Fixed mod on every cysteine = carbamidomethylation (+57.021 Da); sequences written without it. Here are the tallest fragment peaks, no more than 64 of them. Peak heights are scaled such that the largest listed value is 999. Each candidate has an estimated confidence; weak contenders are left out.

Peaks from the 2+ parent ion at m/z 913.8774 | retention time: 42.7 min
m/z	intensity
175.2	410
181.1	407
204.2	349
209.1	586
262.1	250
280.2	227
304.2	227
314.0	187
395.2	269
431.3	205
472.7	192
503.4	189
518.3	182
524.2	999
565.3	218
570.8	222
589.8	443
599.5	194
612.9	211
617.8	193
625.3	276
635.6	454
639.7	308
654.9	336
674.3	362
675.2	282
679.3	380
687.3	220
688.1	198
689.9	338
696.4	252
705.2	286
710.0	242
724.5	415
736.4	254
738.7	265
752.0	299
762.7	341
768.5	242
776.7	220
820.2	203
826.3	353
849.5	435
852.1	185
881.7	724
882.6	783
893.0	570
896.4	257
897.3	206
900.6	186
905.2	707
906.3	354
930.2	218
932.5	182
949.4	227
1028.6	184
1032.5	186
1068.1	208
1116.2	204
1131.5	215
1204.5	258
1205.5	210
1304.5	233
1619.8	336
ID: HAADEVSDYAEDAYDR, secure, 99%
Bond coverage: 6 of 15; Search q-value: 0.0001
Annotation: 524.2 b5 or y4 | 905.2 precursor-18^2 | 209.1 b2 | 175.2 y1 | 181.1 a2 | 395.2 b4 | 1204.5 y10 | 262.1 b3-18 | 768.5 y6 | 280.2 b3 | 1205.5 y10 isotope

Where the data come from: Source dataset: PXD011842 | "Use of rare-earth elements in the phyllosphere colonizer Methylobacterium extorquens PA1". Sample source (organism): Methylorubrum extorquens PA1. Sample conditions: strain: PA1; material: bacterial cells; setting: in planta (Arabidopsis thaliana phyllosphere). Enzymatic digestion was performed using trypsin. Acquired on Orbitrap Fusion with HCD. MS2 resolution: low (0.5 m/z tolerance).